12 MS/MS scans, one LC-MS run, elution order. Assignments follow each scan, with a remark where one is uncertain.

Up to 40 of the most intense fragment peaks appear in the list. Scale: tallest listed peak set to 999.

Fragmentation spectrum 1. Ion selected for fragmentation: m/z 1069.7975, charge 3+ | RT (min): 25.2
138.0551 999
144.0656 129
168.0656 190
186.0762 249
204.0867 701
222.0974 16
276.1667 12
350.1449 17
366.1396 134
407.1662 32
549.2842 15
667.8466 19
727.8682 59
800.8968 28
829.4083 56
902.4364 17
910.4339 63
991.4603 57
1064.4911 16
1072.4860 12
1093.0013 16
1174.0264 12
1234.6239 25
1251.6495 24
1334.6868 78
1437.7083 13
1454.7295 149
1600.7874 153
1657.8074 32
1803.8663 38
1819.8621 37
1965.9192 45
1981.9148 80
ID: [TMTpro]-EDALNETR with an N-glycan of about 1956 Da, composition not settled, 90%
Observed mass: 3206.371 Da
Interpreted peaks: 138.0551 = HexNAc fragment; 144.0656 = HexNAc fragment; 168.0656 = HexNAc-2H2O; 186.0762 = HexNAc-H2O; 204.0867 = HexNAc; 276.1667 = y2; 366.1396 = HexHexNAc; 549.2842 = b2; 727.8682 = Y1++; 800.8968 = Y1+Fuc++; 829.4083 = Y2++; 902.4364 = Y2+Fuc++; 910.4339 = Y3++; 991.4603 = Y4++; 1072.4860 = Y5++; 1251.6495 = Y0; 1454.7295 = Y1; 1600.7874 = Y1+Fuc; 1657.8074 = Y2; 1803.8663 = Y2+Fuc; 1819.8621 = Y3; 1981.9148 = Y4

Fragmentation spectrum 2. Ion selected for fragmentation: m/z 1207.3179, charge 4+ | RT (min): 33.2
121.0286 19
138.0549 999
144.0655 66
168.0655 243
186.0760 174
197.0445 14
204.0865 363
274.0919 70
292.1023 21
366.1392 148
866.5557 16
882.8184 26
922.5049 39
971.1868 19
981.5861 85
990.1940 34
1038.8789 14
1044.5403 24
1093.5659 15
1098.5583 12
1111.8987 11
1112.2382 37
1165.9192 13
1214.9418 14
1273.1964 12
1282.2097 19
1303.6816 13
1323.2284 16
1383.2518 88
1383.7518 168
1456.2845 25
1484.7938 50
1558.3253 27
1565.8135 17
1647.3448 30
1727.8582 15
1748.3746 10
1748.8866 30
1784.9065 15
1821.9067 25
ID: no reliable match
Observed mass: 4825.242 Da

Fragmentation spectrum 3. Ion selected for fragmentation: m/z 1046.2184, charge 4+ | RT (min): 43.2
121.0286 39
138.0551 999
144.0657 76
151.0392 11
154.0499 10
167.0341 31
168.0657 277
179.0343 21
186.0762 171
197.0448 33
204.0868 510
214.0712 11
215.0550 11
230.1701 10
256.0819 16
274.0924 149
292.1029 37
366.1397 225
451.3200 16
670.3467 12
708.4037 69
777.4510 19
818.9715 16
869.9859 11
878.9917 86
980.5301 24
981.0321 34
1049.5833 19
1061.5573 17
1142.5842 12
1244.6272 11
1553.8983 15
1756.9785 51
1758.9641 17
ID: [TMTpro]-GGNVTLPC[Carbamidomethyl]K[TMTpro], glycosylated (about 2628 Da of glycan, composition uncertain), 90%
Observed mass: 4180.844 Da
Interpreted peaks: 138.0551 = HexNAc fragment; 144.0657 = HexNAc fragment; 168.0657 = HexNAc-2H2O; 186.0762 = HexNAc-H2O; 204.0868 = HexNAc; 274.0924 = NeuAc-H2O; 292.1029 = NeuAc; 366.1397 = HexHexNAc; 451.3200 = y1; 708.4037 = y3; 777.4510 = Y0++; 878.9917 = Y1++; 980.5301 = Y2++; 981.0321 = Y2++ isotope; 1061.5573 = Y3++; 1142.5842 = Y4++; 1553.8983 = Y0; 1756.9785 = Y1

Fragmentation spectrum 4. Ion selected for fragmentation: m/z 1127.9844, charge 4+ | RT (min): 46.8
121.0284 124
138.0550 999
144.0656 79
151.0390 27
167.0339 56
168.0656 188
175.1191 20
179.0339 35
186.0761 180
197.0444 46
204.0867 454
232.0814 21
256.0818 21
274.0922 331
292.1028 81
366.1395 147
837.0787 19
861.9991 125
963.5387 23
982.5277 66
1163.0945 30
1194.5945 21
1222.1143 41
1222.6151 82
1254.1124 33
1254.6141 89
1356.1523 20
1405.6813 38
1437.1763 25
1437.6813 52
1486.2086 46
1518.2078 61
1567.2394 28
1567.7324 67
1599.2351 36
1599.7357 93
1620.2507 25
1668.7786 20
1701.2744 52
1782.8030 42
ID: no reliable match
Observed mass: 4507.908 Da

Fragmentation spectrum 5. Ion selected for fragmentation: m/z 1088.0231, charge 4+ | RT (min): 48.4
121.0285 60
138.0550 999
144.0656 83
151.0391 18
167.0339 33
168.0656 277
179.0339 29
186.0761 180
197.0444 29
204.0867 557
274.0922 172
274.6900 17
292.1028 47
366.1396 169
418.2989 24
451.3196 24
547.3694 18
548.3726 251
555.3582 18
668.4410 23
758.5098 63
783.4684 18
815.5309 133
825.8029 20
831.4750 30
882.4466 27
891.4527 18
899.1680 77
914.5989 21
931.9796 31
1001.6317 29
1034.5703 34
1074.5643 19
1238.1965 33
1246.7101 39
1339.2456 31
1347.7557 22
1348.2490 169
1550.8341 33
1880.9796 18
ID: [TMTpro]-LHINHNNLTESVGPLPK[TMTpro], glycosylated (about 1858 Da of glycan, composition uncertain), 90%
Observed mass: 4348.063 Da
Interpreted peaks: 138.0550 = HexNAc fragment; 144.0656 = HexNAc fragment; 168.0656 = HexNAc-2H2O; 186.0761 = HexNAc-H2O; 204.0867 = HexNAc; 274.6900 = y2++; 366.1396 = HexHexNAc; 418.2989 = b1; 451.3196 = y1; 548.3726 = y2; 555.3582 = b2; 668.4410 = b3; 758.5098 = y4; 815.5309 = y5; 914.5989 = y6; 1001.6317 = y7; 1074.5643 = Y4+++; 1347.7557 = Y1++

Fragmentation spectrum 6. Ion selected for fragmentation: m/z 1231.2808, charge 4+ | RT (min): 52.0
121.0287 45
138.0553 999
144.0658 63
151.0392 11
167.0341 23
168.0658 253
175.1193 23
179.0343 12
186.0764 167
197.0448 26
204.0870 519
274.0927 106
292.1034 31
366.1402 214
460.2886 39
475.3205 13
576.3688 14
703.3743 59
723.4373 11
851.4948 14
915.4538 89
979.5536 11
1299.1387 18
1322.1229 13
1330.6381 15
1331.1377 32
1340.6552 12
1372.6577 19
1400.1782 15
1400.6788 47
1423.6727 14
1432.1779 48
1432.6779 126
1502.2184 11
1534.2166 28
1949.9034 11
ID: unknown
Observed mass: 4921.094 Da

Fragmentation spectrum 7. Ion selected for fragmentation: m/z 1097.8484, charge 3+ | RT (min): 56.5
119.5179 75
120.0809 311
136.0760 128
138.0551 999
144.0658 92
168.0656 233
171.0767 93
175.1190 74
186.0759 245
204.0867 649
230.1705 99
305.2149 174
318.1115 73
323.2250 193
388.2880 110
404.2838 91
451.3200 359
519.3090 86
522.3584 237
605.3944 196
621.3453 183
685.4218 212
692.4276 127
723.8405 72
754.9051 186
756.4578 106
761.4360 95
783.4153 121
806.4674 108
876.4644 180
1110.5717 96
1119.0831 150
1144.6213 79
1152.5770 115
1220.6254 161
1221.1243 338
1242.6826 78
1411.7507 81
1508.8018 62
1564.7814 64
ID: [TMTpro]-VDLEDFEN[Glycan:HexNAc2Hex4]NTAYAK[TMTpro], 90%
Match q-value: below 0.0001
Observed mass: 3290.523 Da
Interpreted peaks: 120.0809 = imm F; 136.0760 = imm Y; 138.0551 = HexNAc fragment; 144.0658 = HexNAc fragment; 168.0656 = HexNAc-2H2O; 186.0759 = HexNAc-H2O; 204.0867 = HexNAc; 305.2149 = intact tag; 404.2838 = b1; 451.3200 = y1; 519.3090 = b2; 522.3584 = y2; 685.4218 = y3; 756.4578 = y4; 761.4360 = b4; 876.4644 = b5; 1119.0831 = Y0++; 1152.5770 = b7; 1220.6254 = Y1++; 1221.1243 = Y1++ isotope

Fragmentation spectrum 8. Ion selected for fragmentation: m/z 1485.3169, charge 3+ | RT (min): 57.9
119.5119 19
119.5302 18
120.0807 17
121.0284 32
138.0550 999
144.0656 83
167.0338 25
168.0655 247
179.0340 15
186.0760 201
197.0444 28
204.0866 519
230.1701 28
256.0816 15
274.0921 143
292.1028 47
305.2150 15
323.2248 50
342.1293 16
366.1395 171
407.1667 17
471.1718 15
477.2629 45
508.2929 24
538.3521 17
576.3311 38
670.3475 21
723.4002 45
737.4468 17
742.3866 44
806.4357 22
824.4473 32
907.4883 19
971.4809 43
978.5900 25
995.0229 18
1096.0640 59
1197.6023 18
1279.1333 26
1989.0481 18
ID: unassigned
Observed mass: 4452.929 Da

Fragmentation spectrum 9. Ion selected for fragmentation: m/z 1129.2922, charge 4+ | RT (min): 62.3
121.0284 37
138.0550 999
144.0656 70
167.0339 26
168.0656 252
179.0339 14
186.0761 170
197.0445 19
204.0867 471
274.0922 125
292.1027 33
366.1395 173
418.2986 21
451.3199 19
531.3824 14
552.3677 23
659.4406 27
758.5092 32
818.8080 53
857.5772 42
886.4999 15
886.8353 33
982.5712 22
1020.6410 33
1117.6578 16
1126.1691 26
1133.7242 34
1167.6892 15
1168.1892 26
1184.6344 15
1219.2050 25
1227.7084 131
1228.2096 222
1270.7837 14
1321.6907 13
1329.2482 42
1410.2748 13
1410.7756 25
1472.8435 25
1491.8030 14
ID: unidentified
Observed mass: 4513.140 Da

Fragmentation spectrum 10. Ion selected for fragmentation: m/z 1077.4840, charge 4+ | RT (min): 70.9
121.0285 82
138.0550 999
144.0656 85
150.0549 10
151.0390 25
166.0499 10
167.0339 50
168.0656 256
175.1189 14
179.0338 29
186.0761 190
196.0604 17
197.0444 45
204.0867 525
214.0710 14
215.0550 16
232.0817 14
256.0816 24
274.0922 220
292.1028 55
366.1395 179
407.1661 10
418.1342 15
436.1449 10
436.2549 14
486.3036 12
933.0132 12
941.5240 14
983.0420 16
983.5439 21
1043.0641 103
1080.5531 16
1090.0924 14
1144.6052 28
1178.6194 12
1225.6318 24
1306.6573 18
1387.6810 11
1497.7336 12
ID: [TMTpro]-MIENGSLSFLPTLR with an N-glycan of about 2425 Da, composition not settled, 90%
Observed mass: 4305.907 Da
Interpreted peaks: 138.0550 = HexNAc fragment; 144.0656 = HexNAc fragment; 168.0656 = HexNAc-2H2O; 175.1189 = y1; 186.0761 = HexNAc-H2O; 204.0867 = HexNAc; 274.0922 = NeuAc-H2O; 292.1028 = NeuAc; 366.1395 = HexHexNAc; 436.2549 = b1; 486.3036 = y4; 941.5240 = Y0++; 1043.0641 = Y1++; 1144.6052 = Y2++; 1225.6318 = Y3++; 1306.6573 = Y4++; 1387.6810 = Y5++

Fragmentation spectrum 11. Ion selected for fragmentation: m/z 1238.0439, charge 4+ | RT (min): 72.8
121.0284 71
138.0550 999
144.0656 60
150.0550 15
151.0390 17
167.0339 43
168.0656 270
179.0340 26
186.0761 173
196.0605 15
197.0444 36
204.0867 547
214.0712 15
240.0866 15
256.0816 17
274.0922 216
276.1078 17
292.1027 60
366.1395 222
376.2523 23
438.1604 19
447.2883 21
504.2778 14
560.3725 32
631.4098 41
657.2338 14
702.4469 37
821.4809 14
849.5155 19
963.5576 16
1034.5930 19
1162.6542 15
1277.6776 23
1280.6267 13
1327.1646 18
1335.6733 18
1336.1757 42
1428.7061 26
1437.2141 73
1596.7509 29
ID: not identified
Observed mass: 4948.146 Da

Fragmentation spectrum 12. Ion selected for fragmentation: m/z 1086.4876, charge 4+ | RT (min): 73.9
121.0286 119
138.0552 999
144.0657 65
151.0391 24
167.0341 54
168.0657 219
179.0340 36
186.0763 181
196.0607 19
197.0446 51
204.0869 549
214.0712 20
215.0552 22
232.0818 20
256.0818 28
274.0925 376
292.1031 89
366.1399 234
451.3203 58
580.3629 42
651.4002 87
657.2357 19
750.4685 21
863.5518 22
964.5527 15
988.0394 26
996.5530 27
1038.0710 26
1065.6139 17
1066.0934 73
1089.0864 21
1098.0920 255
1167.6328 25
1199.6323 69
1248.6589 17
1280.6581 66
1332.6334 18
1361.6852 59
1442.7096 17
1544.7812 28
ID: [TMTpro]-N[Glycan:HexNAc4Hex5Fuc1NeuAc2]M[Oxidation]TLFSDLVAEK[TMTpro], 90%
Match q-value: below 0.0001
Observed mass: 4341.921 Da
Interpreted peaks: 138.0552 = HexNAc fragment; 144.0657 = HexNAc fragment; 168.0657 = HexNAc-2H2O; 186.0763 = HexNAc-H2O; 204.0869 = HexNAc; 274.0925 = NeuAc-H2O; 292.1031 = NeuAc; 366.1399 = HexHexNAc; 451.3203 = y1; 580.3629 = y2; 651.4002 = y3; 657.2357 = HexHexNAcNeuAc; 750.4685 = y4; 863.5518 = y5; 996.5530 = Y0++; 1065.6139 = y7; 1098.0920 = Y1++; 1199.6323 = Y2++; 1280.6581 = Y3++; 1361.6852 = Y4++; 1442.7096 = Y5++

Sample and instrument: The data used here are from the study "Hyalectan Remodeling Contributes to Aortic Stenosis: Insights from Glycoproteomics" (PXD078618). Taxonomy: Homo sapiens. Glycoproteomic profiling of human aortic valve leaflets to study extracellular matrix and proteoglycan (hyalectan) remodeling in calcific aortic valve disease. Control valves from transplant donors were compared with noncalcified and calcified regions of diseased valves, multiplexed by TMTpro labelling with a pooled reference channel. The protease used was trypsin. Mass spectrometer Orbitrap Ascend, fragmentation HCD.